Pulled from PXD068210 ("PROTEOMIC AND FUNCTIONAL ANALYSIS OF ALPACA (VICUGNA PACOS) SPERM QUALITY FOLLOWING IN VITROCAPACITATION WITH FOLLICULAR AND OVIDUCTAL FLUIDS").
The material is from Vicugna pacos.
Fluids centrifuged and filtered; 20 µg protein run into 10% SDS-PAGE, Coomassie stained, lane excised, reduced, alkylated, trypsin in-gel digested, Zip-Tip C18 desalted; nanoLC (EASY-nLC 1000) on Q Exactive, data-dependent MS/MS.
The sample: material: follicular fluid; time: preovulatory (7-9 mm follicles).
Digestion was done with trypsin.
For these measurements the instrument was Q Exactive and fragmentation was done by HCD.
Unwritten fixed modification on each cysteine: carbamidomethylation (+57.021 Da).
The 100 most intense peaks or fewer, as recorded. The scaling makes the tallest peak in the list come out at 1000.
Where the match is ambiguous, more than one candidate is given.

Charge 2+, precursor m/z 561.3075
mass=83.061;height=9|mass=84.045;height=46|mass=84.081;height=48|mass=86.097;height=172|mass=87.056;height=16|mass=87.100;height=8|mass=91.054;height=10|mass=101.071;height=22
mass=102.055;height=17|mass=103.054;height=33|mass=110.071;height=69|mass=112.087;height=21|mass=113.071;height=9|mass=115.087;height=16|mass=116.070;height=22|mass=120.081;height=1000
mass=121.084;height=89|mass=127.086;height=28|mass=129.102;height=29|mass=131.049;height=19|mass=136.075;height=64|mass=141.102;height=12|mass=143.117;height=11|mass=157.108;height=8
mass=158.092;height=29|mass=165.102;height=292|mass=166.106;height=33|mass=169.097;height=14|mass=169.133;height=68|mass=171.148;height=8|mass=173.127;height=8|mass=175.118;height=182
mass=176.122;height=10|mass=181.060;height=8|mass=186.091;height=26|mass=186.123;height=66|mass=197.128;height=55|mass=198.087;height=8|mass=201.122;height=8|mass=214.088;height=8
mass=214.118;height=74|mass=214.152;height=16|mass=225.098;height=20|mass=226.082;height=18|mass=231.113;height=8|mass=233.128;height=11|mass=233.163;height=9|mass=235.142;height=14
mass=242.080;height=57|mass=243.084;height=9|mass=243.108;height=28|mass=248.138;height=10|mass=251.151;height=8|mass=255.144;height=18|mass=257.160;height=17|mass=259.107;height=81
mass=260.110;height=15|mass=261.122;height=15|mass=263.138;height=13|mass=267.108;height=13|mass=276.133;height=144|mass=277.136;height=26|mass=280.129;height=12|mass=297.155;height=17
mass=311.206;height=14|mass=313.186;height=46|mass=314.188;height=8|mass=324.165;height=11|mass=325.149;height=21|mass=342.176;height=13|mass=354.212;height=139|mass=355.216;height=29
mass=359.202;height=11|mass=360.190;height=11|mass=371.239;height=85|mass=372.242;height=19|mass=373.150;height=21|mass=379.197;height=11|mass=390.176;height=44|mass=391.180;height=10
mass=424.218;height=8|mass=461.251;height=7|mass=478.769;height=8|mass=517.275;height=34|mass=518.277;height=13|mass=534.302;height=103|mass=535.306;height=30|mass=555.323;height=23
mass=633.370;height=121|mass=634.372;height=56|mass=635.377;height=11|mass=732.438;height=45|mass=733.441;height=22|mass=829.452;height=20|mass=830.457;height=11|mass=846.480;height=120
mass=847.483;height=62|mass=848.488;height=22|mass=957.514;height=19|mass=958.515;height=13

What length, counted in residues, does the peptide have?
9 residues.

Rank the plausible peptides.
#1 FQNVVYPVR (confident)

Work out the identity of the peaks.
m/z 120.081: F immonium
m/z 175.118: y1+
m/z 276.133: b2+
m/z 354.212: y3-NH3+
m/z 633.370: y5+
m/z 846.480: y7+
m/z 534.302: y4+
m/z 121.084: F immonium isotope
m/z 371.239: y3+
m/z 259.107: b2-NH3+
m/z 214.118: int(NV)
m/z 169.133: int(PV-CO)
m/z 186.123: int(NV-CO)
m/z 136.075: Y immonium
m/z 847.483: y7+ isotope
m/z 634.372: y5+ isotope
m/z 197.128: int(PV)
m/z 313.186: int(NVV)
m/z 84.045: Q-NH3 immonium
m/z 732.438: y6+
m/z 390.176: b3+
m/z 517.275: y4-NH3+
m/z 535.306: y4+ isotope
m/z 158.092: y1-NH3+
m/z 355.216: y3-NH3+ isotope
m/z 243.108: int(QN)
m/z 277.136: b2+ isotope
m/z 848.488: y7+ 2nd isotope
m/z 101.071: Q immonium
m/z 733.441: y6+ isotope
m/z 112.087: R-NH3 immonium
m/z 373.150: b3-NH3+
m/z 829.452: y7-NH3+
m/z 372.242: y3+ isotope
m/z 957.514: y8-NH3+
m/z 257.160: y2-NH3+
m/z 87.056: N immonium
m/z 260.110: b2-NH3+ isotope
m/z 261.122: int(YP)
m/z 235.142: int(VY-CO)
m/z 342.176: int(QNV)
m/z 263.138: int(VY)
m/z 958.515: y8-NH3+ isotope
m/z 518.277: y4-NH3+ isotope
m/z 830.457: y7-NH3+ isotope
m/z 635.377: y5+ 2nd isotope
m/z 233.128: int(YP-CO)
m/z 360.190: int(VYP)
m/z 176.122: y1+ isotope
m/z 248.138: a2+
m/z 391.180: b3+ isotope
m/z 314.188: int(NVV) isotope
m/z 157.108: y1-H2O+

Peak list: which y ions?
y1, y3, y4, y5, y6 and y7.

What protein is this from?
Basement membrane-specific heparan sulfate proteoglycan core protein isoform X1 (HSPG2, A0ABM5EDP3), residues 2553 to 2561.